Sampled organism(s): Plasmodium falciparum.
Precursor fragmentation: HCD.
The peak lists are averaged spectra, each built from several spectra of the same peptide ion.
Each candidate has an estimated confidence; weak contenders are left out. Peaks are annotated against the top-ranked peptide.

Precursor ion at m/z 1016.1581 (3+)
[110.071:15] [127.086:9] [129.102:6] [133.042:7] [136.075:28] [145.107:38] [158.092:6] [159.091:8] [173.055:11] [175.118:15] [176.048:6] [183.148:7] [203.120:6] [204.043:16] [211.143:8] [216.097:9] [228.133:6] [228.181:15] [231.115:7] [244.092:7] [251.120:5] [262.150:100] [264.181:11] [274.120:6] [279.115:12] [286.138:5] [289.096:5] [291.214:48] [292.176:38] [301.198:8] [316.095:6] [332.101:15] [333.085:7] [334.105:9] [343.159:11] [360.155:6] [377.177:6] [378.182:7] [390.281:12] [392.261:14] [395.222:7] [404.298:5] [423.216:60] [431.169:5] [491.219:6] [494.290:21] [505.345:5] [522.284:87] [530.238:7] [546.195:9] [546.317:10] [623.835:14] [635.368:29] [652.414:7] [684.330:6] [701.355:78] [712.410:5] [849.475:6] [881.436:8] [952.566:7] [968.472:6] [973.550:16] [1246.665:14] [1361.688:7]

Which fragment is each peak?
175.118: y1 +R
262.150: y2 +S
377.177: y3 +D
491.219: y4 +N
701.355: y6 +PL
973.550: y7 +K(+144.10)
1246.665: y9 +C(+57.02)I
623.835: y9^2+
1361.688: y10 +D
292.176: b1 +(+144.10)-F
423.216: b2 +M
522.284: b3 +V
635.368: b4 +I
881.436: b6 +MD
968.472: b7 +S
158.092: y1-NH3
684.330: y6-NH3
264.181: a1
395.222: a2
494.290: a3
183.148: int PL-CO
203.120: int MV-CO
211.143: int PL
216.097: int TN
228.133: int LN
231.115: int MV
244.092: int NE
274.120: int C(+57.02)I
316.095: int MDS-H2O
334.105: int MDS
343.159: int LND
360.155: int IMD
546.317: int C(+57.02)IK(+144.10)
133.042: Imm-C(cam)
145.107: tag ion

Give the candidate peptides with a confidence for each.
(+144.10)-FMVIMDSMTNEELDC(+57.02)IK(+144.10)PLNDSR, 99%

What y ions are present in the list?
y1, y2, y3, y4, y6, y7, y9 and y10.

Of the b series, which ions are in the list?
b1, b2, b3, b4, b6 and b7.

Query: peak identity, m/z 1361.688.
m/z 1361.688 represents y10, namely the last 10 residues (DCIKPLNDSR), charge 1+.